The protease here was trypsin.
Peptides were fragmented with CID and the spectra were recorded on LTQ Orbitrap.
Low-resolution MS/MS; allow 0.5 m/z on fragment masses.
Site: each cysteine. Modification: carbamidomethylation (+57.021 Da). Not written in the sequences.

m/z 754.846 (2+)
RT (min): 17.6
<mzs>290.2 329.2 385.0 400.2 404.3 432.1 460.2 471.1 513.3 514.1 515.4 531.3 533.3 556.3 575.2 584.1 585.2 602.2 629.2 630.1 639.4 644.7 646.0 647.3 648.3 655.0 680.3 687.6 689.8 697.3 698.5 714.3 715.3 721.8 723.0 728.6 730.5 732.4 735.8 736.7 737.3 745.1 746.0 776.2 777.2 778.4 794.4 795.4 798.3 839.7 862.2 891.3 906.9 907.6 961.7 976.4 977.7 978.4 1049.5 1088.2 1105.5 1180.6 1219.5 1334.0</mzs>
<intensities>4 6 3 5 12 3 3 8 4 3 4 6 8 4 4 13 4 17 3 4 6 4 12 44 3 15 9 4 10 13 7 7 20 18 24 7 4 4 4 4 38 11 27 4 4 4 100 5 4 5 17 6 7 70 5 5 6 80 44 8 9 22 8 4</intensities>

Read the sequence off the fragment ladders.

For precursor m/z 754.846 and charge 2+: neutral mass 1507.677 Da.

y series read C-terminus first; origin at water plus a proton (19.018):
y2 290.2: +271.2 = a gap, perhaps D + R
y3 404.3: +114.1 = N
y4 533.3: +129.0 = E
y5 647.3: +114.0 = N
y6 794.4: +147.1 = a mass that would fit F, or M(+15.99)
y7 907.6: +113.2 = L/I
y8 978.4: +70.8 = A
y9 1049.5: +71.1 = A
y10 1180.6: +131.1 = M
MH+ exceeds the last y ion by 328.1, corresponding to unidentified residues

b ions read from the N-terminal end; the starting point is a proton (1.007):
b 329.2: +328.2 = unidentified residues
b 460.2: +131.0 = M
b 531.3: +71.1 = A
b 602.2: +70.9 = A
b 715.3: +113.1 = L/I
b 862.2: +146.9 = a mass that would fit F, or M(+15.99)
b 976.4: +114.2 = N
b 1105.5: +129.1 = E
b 1219.5: +114.0 = N
Between the last b ion and the whole peptide (MH+ - H2O): 271.2 = a gap, perhaps D + R

Result: [328.2 Da]MAAL[146.9 Da]NEN[271.2 Da], incomplete where a mass is shown. Mass does not tell L from I, so L stands for either.

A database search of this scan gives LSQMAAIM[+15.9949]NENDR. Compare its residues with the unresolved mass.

328.2 Da is LSQ, whose residues add up to 328.175.
146.9 Da is M[+15.9949], whose residues add up to 147.035.
271.2 Da is DR, whose residues add up to 271.128.
Calculated mass 1507.676 Da; observed 1507.677 Da.

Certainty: confident
Fragment ions: y6 at 794.4; y8 at 978.4; y7 at 907.6; y9 at 1049.5; y5 at 647.3; precursor-H2O^2+ at 746.0; y10 at 1180.6; b7 at 715.3; b8 at 862.2; b6 at 602.2; y11^2+ at 655.0; b7-H2O at 697.3; b6-H2O at 584.1; y11-H2O^2+ at 646.0; y3 at 404.3; b10 at 1105.5; y4 at 533.3; b11 at 1219.5; b5 at 531.3; b3 at 329.2; b9 at 976.4; y6 M+1 at 795.4; y2 at 290.2; b5-H2O at 513.3; y4-H2O at 515.4; y6-H2O at 776.2; b4 at 460.2; y5 M+1 at 648.3; a4 at 432.1